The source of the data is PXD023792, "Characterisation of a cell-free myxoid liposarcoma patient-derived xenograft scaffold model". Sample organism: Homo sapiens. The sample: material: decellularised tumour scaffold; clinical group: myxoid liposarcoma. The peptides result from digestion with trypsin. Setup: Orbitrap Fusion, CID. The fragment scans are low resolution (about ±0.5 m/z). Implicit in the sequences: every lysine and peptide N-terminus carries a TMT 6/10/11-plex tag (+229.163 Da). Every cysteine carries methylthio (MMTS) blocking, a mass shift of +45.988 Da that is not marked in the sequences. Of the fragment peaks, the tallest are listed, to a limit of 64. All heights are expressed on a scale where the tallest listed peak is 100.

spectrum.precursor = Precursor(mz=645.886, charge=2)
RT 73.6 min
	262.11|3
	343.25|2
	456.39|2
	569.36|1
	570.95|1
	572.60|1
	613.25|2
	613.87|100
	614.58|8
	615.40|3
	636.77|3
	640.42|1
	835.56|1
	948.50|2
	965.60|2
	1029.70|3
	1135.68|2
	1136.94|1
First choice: LLLAIM[Oxidation]ESR
Probability: 60%
Could also be: LLLALM[Oxidation]ESR (prob. 30%)
The I/L forms fit the peaks equally well.
Matched peaks under the best match: precursor-H2O 2+ (636.77); y2 (262.11); b7 (1029.70); b1 (343.25); b4 (640.42)